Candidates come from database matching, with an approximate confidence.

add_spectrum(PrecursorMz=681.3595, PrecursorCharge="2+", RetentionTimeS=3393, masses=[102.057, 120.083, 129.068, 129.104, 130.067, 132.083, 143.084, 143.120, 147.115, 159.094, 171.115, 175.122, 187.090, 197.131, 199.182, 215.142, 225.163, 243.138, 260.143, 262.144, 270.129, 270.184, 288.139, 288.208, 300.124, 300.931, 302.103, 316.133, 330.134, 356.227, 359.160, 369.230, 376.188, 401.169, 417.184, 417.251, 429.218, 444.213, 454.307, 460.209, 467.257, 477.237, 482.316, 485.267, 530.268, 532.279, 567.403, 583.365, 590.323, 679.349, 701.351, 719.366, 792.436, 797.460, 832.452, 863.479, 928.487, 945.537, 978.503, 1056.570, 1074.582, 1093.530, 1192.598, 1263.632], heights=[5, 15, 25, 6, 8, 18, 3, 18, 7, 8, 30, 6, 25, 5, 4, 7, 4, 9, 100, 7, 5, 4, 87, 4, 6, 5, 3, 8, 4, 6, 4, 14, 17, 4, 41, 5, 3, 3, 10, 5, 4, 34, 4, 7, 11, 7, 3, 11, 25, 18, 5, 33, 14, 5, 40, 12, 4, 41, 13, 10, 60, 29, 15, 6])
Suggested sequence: TWELLEITNDK - 99%
Modifications: none | Error: +12.5 ppm | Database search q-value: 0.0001 | Organism: Carnobacterium divergens | Residues whose order the peaks leave open: T1-W2
What each peak is: 260.143 a2 | 288.139 b2 | 1074.582 y9 | 417.184 b3 | 945.537 y8 | 832.452 y7 | 477.237 y4 | 719.366 y6 | 590.323 y5 | 376.188 y3 | 530.268 b4 | 1056.570 y9-H2O | 243.138 EL internal | 159.094 imm W | 316.133 WE internal | 262.144 y2 | 485.267 ELLE internal | 215.142 IT internal | 147.115 y1 | 129.104 y1-H2O | 701.351 y6-H2O | 197.131 IT-H2O internal | 270.129 b2-H2O | 102.057 imm E | 460.209 y4-NH3 | 359.160 y3-NH3 | 429.218 WEL internal | 444.213 ITND internal
Likely co-fragmented peptide: VAVDDALFDELR/2 at m/z 681.86, with 171.115 b2 | 175.122 y1 | 270.184 b3 | 288.208 y2 | 417.251 y3 | 532.279 y4 | 679.349 y5 | 792.436 y6 | 863.479 y7 | 978.503 y8 | 1093.530 y9 | 1192.598 y10 | 1263.632 y11

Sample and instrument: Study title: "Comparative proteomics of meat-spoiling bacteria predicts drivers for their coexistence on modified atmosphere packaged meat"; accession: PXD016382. Experimental condition: material: bacterial cells; medium: meat simulation medium; time: exponential growth phase. enzyme=trypsin. MS instrument: Q Exactive HF-X | fragmentation: HCD.